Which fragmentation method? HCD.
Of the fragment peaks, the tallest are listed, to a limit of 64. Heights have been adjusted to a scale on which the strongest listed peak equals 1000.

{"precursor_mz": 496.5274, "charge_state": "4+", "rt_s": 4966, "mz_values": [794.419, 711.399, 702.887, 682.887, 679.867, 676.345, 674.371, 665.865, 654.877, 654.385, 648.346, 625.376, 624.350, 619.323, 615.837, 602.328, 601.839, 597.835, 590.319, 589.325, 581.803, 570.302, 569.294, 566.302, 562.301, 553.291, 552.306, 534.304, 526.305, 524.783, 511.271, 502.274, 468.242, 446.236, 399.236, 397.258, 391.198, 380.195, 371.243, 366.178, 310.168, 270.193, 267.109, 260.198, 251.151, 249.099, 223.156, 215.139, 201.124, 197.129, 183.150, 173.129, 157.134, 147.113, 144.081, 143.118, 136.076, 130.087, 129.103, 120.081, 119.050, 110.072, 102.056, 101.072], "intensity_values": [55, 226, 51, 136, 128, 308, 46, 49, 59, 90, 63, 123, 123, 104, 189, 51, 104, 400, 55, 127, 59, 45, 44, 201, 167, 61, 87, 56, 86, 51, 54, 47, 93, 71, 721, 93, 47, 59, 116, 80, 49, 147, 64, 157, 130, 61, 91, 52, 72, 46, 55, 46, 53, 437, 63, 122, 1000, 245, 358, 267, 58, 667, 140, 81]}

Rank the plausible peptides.
RLEYGGLGREVQVEHIK (high)

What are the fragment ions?
y1+ 147.113
y2+ 260.198
y3+ 397.258
y4+ 526.305
y5+ 625.376
y10++ 597.835
y11++ 654.385
y12++ 682.887
y13++ 711.399
b2+ 270.193
b3+ 399.236
b4+ 562.301
b5+ 619.323
b5++ 310.168
b6+ 676.345
b10++ 566.302
b11++ 615.837
b12++ 679.867
y1-H2O+ 129.103
y1-NH3+ 130.087
y10-NH3++ 589.325
y12-NH3++ 674.371
y13-NH3++ 702.887
a3+ 371.243
a4+ 534.304
a6+ 648.346
internal HI-CO 223.156
internal EH-H2O 249.099
internal HI 251.151
internal EH 267.109
internal VEH 366.178
internal EHI 380.195
internal YGGL 391.198
imm(Q) 101.072
imm(E) 102.056
imm(H) 110.072
imm(Y) 136.076